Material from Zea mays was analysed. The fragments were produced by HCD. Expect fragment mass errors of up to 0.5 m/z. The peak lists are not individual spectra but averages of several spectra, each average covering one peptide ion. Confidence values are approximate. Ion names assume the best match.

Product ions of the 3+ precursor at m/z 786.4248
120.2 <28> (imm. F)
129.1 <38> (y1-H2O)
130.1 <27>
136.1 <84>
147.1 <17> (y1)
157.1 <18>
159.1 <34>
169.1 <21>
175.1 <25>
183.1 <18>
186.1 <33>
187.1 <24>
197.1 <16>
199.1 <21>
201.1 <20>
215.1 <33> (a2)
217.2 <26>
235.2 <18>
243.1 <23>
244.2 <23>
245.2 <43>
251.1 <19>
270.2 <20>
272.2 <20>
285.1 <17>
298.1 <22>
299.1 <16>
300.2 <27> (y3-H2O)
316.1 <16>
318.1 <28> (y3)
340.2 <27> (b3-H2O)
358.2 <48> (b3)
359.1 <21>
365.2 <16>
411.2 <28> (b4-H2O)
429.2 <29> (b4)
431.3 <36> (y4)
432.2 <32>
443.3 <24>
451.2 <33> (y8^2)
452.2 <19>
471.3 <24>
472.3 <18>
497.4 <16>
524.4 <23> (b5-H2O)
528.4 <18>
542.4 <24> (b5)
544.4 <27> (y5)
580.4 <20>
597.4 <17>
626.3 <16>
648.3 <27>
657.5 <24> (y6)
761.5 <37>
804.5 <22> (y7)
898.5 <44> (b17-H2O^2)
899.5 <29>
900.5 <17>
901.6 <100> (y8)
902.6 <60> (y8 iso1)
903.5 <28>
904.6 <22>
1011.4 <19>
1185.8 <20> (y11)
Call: ELDALLSDDSLANVPFLILGNK
Confidence: 99%
Lower-ranked matches: none close
Chemical formula: C106H173N25O35
Share of listed intensity explained: 41%
Backbone bonds with an ion: 11 of 21
Stretches of unproven order: E1-D3, L6-L11, A12-V14, G20-N21